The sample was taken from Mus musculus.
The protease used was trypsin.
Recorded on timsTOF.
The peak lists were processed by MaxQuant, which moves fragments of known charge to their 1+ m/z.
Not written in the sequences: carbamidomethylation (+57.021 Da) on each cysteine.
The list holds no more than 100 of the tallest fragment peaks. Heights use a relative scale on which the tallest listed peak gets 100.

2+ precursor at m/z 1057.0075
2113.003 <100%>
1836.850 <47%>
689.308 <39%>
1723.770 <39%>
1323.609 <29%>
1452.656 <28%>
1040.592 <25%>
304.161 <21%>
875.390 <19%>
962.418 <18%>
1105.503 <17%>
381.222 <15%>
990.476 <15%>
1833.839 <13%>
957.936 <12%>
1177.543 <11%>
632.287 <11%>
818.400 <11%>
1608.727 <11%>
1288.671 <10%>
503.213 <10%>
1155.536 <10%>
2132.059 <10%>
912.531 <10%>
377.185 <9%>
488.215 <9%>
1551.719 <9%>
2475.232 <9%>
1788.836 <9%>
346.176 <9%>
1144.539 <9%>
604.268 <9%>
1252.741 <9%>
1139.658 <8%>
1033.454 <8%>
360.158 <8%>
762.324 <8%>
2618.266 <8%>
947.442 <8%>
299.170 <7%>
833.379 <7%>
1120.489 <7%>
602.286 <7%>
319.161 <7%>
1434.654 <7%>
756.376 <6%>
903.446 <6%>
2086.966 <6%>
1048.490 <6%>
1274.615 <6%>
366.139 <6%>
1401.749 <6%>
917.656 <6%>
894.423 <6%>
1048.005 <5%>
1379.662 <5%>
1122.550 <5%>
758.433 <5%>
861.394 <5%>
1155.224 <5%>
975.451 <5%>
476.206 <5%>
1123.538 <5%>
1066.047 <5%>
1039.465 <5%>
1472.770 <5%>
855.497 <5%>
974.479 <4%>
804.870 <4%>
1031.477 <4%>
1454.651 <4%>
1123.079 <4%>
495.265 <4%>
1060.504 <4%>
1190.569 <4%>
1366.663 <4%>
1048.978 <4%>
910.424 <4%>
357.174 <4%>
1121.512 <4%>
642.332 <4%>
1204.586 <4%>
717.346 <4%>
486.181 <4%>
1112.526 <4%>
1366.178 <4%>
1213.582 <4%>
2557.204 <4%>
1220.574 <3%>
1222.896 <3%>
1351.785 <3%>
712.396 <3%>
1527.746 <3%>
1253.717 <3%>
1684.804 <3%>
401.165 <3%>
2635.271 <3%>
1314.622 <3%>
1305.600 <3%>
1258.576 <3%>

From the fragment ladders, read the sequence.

With m/z 1057.0075 and charge 2+, the precursor has a neutral mass of 2112.000 Da.

Beginning at water plus a proton (19.018), read the y ions from the C-terminus:
y? 381.222: +362.204 = an unassigned stretch
y? 495.265: +114.043 = N
y? 642.332: +147.067 = F
y? 756.376: +114.044 = N
y? 903.446: +147.070 = F
y? 990.476: +87.030 = S
y? 1105.503: +115.027 = D
y? 1323.609: +218.106 = tentatively A + F, order unknown
y? 1452.656: +129.047 = E
y? 1551.719: +99.063 = V
y? 1608.727: +57.008 = G
y? 1723.770: +115.043 = possibly D
y? 1836.850: +113.080 = L/I
Going from the last y ion to the whole peptide (MH+): 276.16 = tentatively L/I + Y, order unknown

Together the steps give (276.16 Da)L(115.043 Da)GVE(218.106 Da)DSFNFN(362.204 Da), with each open stretch written as its mass. I and L are not distinguished.

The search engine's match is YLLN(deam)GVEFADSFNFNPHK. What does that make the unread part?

276.16: YL, 276.147 by calculation
115.043: N(deam), 115.027 by calculation
218.106: FA, 218.106 by calculation
362.204: PHK, 362.207 by calculation
The whole peptide comes to 2111.995 Da, against 2112.000 measured.

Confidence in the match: firm, 99%
Explained peaks: 381.22 = y3 | 401.17 = internal-N(deam)GVE | 495.27 = y4 | 642.33 = y5 | 756.38 = y6 | 804.87 = y14^2 | 903.45 = y7 | 910.42 = y16-NH3^2 | 990.48 = y8 | 1048.01 = p-H2O^2 | 1048.49 = p-NH3^2 | 1105.50 = y9 | 1123.54 = b10 | 1305.60 = y11-H2O | 1323.61 = y11 | 1434.65 = y12-H2O | 1452.66 = y12 | 1454.65 = b13-NH3 | 1551.72 = y13 | 1608.73 = y14 | 1723.77 = y15 | 1836.85 = y16 | 2113.00 = p